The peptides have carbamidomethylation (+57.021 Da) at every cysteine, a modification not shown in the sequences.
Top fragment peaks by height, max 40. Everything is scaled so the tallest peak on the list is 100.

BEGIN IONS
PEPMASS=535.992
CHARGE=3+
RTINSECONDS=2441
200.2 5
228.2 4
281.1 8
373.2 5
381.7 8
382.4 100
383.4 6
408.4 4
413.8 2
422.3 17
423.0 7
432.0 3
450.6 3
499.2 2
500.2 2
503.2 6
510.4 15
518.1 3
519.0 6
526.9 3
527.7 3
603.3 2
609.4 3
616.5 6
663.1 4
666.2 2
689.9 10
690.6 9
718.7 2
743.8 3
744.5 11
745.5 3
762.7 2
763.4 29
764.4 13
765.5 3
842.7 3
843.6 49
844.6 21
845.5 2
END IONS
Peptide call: NIGK(+6.02)VLLVPGPEK(+6.02)ET, 0.99
PTMs: a heavy SILAC label on K4 and a heavy SILAC label on K13
Intensity explained: 70%
Cleavages seen: 4 of 14
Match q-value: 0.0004
Organism: Mus musculus
Residues whose order the peaks leave open: N1-I2, G3-L7, P9-G10, P11-T15
Interpreted peaks: 200.2: a2 | 228.2: b2 | 382.4: y7^2 | 422.3: b8^2 | 432.0: y8^2 | 609.4: y5 | 689.9: y13^2 | 744.5: b7 | 745.5: b7+i | 763.4: y7 | 764.4: y7+i | 843.6: b8 | 844.6: b8+i

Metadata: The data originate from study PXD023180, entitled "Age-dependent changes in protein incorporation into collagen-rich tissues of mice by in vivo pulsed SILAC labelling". The sample comes from Mus musculus. Recorded for this sample: treatment: pulsed SILAC heavy lysine diet. Digestion: trypsin. Ions fragmented via CID. Low-resolution MS/MS; allow 0.5 m/z on fragment masses.